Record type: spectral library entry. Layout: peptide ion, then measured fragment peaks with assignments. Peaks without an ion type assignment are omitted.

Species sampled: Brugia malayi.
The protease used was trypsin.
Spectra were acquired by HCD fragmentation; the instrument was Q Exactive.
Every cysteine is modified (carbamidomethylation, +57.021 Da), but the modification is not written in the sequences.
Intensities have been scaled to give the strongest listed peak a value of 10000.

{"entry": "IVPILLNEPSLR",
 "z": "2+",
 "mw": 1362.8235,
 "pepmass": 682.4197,
 "data": {"158.092": [894, "y1-NH3"], "167.081": [728, "internal PS-H2O"], "173.128": [1053, "internal SL-CO"], "175.118": [2374, "y1"], "183.149": [10000, "internal PI-CO"], "185.091": [668, "internal PS"], "185.164": [2642, "a2"], "197.128": [507, "internal VP"], "199.180": [1377, "internal IL-CO"], "201.123": [861, "internal SL"], "211.143": [6001, "internal PI"], "213.159": [1163, "b2"], "227.175": [759, "internal IL"], "228.133": [510, "internal LN"], "271.175": [516, "y2-NH3"], "324.227": [2686, "internal PIL"], "437.311": [855, "internal PILL"], "455.260": [1226, "y4-NH3"], "472.286": [4573, "y4"], "576.341": [7041, "y10^2"], "601.328": [967, "y5"], "715.371": [3215, "y6"], "828.455": [3865, "y7"], "941.538": [5269, "y8"], "1054.620": [975, "y9"], "1151.674": [2681, "y10"]}}
P(correct): 0.99